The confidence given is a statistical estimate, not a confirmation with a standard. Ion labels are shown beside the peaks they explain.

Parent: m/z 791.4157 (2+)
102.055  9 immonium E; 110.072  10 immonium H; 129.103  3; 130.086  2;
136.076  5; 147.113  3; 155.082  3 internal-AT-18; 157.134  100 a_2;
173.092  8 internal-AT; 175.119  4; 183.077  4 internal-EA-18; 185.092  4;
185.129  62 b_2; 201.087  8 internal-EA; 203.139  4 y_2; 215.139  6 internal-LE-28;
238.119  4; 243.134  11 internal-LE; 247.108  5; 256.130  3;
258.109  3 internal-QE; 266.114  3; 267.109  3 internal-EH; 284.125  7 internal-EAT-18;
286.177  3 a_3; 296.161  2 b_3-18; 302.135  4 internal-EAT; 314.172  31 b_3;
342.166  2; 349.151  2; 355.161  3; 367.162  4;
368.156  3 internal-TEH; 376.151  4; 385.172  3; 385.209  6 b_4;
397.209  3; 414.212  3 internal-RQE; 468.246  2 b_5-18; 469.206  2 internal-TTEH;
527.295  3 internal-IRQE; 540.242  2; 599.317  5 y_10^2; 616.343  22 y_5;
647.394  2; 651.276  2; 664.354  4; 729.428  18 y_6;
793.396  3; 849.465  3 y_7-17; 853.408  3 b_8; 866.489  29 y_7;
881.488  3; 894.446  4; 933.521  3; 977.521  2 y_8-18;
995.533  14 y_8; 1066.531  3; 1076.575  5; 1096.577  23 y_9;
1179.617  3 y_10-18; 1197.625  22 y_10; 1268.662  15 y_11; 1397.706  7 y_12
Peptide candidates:
1. ALEATTEHIRQELA (0.99)
Mods: none
Elemental formula: C67H112N20O24
Calculated monoisotopic mass: 1580.8158 Da
Error: +0.6 ppm
Matched intensity: 84%
Backbone bonds with an ion: 9 of 13
Protein match: Talin-1 (TLN1, Q9Y490)
Location: 2145-2158
Order not fixed by the main ion series: A1-L2, R10-E12, L13-A14

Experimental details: Organism(s): Homo sapiens. The sample: clinical group: histologically normal; time: adult; material: B cells; extract: basic reversed-phase peptide fractionation; method: basic reversed-phase fractionation, LTQ Orbitrap Velos; fraction: 30. Method used for fragmentation: HCD.